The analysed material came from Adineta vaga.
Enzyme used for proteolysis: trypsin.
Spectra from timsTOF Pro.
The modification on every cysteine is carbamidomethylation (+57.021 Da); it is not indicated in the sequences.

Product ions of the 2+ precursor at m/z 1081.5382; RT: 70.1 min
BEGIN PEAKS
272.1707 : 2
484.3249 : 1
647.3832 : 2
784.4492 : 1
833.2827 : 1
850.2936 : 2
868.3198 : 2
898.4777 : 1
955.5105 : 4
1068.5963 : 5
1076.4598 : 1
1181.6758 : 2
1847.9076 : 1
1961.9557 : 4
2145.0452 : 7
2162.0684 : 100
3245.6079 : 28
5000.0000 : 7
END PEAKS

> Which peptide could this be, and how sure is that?
SLNCDDYLLLGNHYVIPR
Confidence in the match: secure
Competing matches: nothing close

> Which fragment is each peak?
ion	m/z
y2	272.1707
y4	484.3249
y5	647.3832
y6	784.4492
b7-H2O	850.2936
b7	868.3198
y7	898.4777
y8	955.5105
y9	1068.5963
b9-H2O	1076.4598
y10	1181.6758
y15	1847.9076
y16	1961.9557
prec	2162.0684

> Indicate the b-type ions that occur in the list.
b7.

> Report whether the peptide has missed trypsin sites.
The peptide contains none.

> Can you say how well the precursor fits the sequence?
Compared with the calculated m/z (1081.5386), the error amounts to -0.4 ppm.